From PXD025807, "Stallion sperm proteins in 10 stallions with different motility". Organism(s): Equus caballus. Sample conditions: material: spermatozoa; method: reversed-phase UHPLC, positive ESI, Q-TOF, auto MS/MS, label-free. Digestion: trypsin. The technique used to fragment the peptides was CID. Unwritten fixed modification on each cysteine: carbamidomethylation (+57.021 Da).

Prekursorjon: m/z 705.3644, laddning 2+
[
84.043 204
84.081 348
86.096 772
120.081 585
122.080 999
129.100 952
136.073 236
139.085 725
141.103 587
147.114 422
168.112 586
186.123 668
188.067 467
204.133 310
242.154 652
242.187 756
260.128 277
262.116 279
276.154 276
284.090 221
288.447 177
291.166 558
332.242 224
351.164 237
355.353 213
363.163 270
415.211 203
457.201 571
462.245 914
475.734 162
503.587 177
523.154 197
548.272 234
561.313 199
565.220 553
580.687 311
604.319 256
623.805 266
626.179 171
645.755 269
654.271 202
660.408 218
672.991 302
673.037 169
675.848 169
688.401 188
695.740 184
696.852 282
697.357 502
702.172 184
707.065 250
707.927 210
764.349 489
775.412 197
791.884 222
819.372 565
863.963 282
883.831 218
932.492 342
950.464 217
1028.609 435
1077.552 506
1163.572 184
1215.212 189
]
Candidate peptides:
#1 GKFNTSDVTAIEK (confidence 99%)
Chemical formula: C61H100N16O22 | Calculated monoisotopic mass: 1408.7198 Da | Precursor mass error: -3.9 ppm | Explained intensity: 31% | Backbone bonds with an ion: 8 of 12 | Protein match: hexokinase (HK1, A0A5F5PLX4) | Location: 353-365 | Organism: Equus caballus | Precursor neutral mass: 1408.714 Da | Order not fixed by the main ion series: G1-K2, N4-T5, D7-V8, A10-I11
Fragment annotation:
[
84.043 204 <immonium E-H2O>
84.081 348 <immonium K-NH3>
86.096 772 <immonium L/I>
120.081 585 <immonium F>
122.080 999 <?>
129.100 952 <y_1-H2O>
136.073 236 <?>
139.085 725 <?>
141.103 587 <?>
147.114 422 <y_1>
168.112 586 <b_2-H2O>
186.123 668 <b_2>
188.067 467 <?>
204.133 310 <?>
242.154 652 <?>
242.187 756 <?>
260.128 277 <?>
262.116 279 <?>
276.154 276 <y_2>
284.090 221 <?>
288.447 177 <?>
291.166 558 <?>
332.242 224 <?>
351.164 237 <?>
355.353 213 <?>
363.163 270 <int(FNT)>
415.211 203 <?>
457.201 571 <?>
462.245 914 <?>
475.734 162 <b_9++>
503.587 177 <?>
523.154 197 <?>
548.272 234 <b_5>
561.313 199 <y_5>
565.220 553 <?>
580.687 311 <?>
604.319 256 <?>
623.805 266 <b_12-NH3++>
626.179 171 <?>
645.755 269 <?>
654.271 202 <?>
660.408 218 <?>
672.991 302 <?>
673.037 169 <?>
675.848 169 <?>
688.401 188 <?>
695.740 184 <?>
696.852 282 <p-NH3++>
697.357 502 <?>
702.172 184 <?>
707.065 250 <?>
707.927 210 <?>
764.349 489 <?>
775.412 197 <y_7>
791.884 222 <?>
819.372 565 <?>
863.963 282 <?>
883.831 218 <?>
932.492 342 <?>
950.464 217 <b_9>
1028.609 435 <?>
1077.552 506 <y_10>
1163.572 184 <?>
1215.212 189 <?>
]